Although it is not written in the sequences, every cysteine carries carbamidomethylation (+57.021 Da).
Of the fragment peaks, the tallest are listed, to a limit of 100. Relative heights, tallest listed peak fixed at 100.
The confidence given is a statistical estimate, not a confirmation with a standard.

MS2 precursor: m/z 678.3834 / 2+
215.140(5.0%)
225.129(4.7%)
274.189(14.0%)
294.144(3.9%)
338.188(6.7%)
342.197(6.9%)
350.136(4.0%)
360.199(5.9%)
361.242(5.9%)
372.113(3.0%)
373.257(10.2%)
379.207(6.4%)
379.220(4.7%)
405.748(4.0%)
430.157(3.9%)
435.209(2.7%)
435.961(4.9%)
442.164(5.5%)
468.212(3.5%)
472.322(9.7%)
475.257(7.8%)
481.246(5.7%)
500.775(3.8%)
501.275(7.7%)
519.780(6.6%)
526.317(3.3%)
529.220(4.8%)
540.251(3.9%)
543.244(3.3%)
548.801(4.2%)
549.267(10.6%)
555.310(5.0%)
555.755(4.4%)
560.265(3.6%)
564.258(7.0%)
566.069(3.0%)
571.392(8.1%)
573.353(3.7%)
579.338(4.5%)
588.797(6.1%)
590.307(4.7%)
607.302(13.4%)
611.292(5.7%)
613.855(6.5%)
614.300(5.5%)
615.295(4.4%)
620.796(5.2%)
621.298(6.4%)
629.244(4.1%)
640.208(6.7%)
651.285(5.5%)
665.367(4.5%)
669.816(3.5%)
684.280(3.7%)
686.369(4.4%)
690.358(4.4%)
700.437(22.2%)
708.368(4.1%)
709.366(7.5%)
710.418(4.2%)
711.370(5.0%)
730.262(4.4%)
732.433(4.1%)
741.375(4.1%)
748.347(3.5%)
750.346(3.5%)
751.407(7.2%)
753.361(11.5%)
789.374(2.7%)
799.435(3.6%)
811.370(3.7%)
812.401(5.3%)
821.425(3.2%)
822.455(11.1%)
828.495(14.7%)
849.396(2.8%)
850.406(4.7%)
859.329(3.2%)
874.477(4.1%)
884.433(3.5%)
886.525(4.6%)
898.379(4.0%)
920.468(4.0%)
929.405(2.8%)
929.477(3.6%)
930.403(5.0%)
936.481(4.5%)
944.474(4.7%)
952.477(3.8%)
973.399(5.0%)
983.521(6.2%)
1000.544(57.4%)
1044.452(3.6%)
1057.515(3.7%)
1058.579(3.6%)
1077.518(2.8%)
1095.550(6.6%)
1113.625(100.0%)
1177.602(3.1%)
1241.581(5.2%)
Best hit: ELLN(deam)GQEVVVVR
Est. probability: 98%
Not ruled out: none
Mods: deamidation on N4 | Intensity explained: 39% | Observed mass: 1354.752 Da | Stretches of unproven order: N4-G5, V11-R12
Ions assigned: {"a2+": 215.140, "y2+": 274.189, "y3+": 373.257, "y7-H2O++": 405.748, "int. N(deam)GQE": 430.157, "y4+": 472.322, "y9++": 500.775, "y10-NH3++": 548.801, "y5+": 571.392, "y11++": 613.855, "y6+": 700.437, "y7+": 828.495, "b8+": 884.433, "y9+": 1000.544, "y10+": 1113.625}

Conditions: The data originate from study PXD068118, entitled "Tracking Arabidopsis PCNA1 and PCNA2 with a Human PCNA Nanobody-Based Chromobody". Organism of origin: Arabidopsis thaliana. Sample details: material: flower buds; genotype: pPCNA1-PCNA1-TagRFP expressing; treatment: pull-down with RFP-Trap; extract: formaldehyde cross-linked RFP-Trap immunoprecipitate. Enzymatic digestion was performed using trypsin. The spectra were recorded on timsTOF Pro 2.